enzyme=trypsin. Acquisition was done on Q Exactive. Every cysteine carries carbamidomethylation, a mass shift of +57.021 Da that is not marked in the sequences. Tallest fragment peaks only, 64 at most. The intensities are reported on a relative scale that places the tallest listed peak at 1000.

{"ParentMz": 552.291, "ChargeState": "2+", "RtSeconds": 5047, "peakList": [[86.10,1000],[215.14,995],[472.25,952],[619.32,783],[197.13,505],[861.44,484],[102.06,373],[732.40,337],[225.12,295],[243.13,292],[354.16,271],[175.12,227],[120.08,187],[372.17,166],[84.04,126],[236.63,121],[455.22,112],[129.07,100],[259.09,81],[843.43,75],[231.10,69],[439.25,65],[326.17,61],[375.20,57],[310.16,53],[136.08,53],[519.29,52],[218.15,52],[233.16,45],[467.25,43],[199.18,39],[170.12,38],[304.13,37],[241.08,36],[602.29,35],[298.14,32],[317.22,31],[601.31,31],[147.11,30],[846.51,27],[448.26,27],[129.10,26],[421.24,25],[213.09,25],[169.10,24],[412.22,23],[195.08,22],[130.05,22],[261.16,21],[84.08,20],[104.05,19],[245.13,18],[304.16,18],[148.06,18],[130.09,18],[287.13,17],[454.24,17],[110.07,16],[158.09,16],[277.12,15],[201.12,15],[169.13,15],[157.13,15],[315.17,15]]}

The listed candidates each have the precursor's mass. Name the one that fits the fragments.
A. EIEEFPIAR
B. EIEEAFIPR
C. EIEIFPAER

C, sequence EIEIFPAER. Matched b and y ions: 5 for A, 5 for B and 11 for C.

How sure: 99%
Assigned peaks: 84.04: Imm-E-H2O | 86.10: Imm-L/I | 102.06: a1 | 120.08: Imm-F | 158.09: y1-NH3 | 169.10: int PA | 175.12: y1 | 215.14: a2 | 225.12: b2-H2O | 233.16: int IF-CO | 236.63: y4++ | 243.13: b2 | 245.13: int FP | 261.16: int IF | 287.13: y2-NH3 | 298.14: int PAE | 304.16: y2 | 310.16: y5++ | 354.16: b3-H2O | 372.17: b3 | 375.20: y3 | 454.24: y4-H2O | 455.22: y4-NH3 | 467.25: b4-H2O | 472.25: y4 | 601.31: y5-H2O | 602.29: y5-NH3 | 619.32: y5 | 732.40: y6 | 843.43: y7-H2O | 861.44: y7